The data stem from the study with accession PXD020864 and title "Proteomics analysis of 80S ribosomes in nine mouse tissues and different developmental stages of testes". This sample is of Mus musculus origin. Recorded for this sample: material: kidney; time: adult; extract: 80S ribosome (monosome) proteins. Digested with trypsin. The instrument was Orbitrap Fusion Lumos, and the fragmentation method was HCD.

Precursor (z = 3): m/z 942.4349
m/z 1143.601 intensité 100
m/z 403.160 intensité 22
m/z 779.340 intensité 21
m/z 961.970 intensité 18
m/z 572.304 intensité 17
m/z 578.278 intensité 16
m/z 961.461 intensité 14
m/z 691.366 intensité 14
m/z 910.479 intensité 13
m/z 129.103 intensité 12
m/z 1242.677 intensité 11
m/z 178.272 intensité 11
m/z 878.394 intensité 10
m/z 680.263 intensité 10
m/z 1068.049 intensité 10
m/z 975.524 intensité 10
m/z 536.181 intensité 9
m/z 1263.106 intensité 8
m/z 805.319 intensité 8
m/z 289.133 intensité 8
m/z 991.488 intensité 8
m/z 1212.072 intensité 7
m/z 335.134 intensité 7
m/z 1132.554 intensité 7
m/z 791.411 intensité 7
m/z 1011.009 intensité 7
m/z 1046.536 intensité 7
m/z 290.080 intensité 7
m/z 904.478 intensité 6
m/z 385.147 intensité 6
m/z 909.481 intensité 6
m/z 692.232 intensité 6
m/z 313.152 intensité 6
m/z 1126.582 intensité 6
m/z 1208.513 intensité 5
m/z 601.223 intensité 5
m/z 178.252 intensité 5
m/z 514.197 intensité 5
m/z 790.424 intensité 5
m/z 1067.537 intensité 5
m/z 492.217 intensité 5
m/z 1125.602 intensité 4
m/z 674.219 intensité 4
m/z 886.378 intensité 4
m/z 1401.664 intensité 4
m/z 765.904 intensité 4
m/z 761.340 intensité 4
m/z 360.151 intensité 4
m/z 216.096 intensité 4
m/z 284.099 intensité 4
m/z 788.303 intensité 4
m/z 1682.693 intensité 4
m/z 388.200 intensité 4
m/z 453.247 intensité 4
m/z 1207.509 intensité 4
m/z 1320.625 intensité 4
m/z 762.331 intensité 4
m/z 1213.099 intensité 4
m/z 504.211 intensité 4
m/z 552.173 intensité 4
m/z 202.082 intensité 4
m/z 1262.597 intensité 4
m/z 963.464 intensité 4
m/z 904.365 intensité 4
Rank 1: (carb)-GSNTC(cam)ELVFEDC(cam)KVPAANVLSQESK
Reliability: 0.75
Other candidates: anything else, 0.25
Measured neutral mass: 2824.283 Da
Peak identities: y1-H2O at 129.103, int(SN) at 202.082, int(NT) at 216.096, b3-H2O at 284.099, int(C(cam)K) at 289.133, int(C(cam)E) at 290.080, b4-H2O at 385.147, int(C(cam)KV) at 388.200, b4 at 403.160, int(PAANV) at 453.247, int(TC(cam)EL) at 504.211, int(FEDC(cam)) at 552.173, y11(2+) at 572.304, y5 at 578.278, b6-H2O at 674.219, y6 at 691.366, b6 at 692.232, y14(2+) at 765.904, b7-NH3 at 788.303, y7 at 790.424, b7 at 805.319, b8-H2O at 886.378, b8 at 904.365, y8 at 904.478, y17(2+) at 961.461, y17(2+) iso1 at 961.970, y9 at 975.524, y18(2+) at 1011.009, y10 at 1046.536, y19(2+) at 1067.537, y11-H2O at 1125.602, y11-NH3 at 1126.582, y11 at 1143.601, y21(2+) at 1212.072, y12 at 1242.677, y22(2+) at 1262.597, y22(2+) iso1 at 1263.106, b14 at 1682.693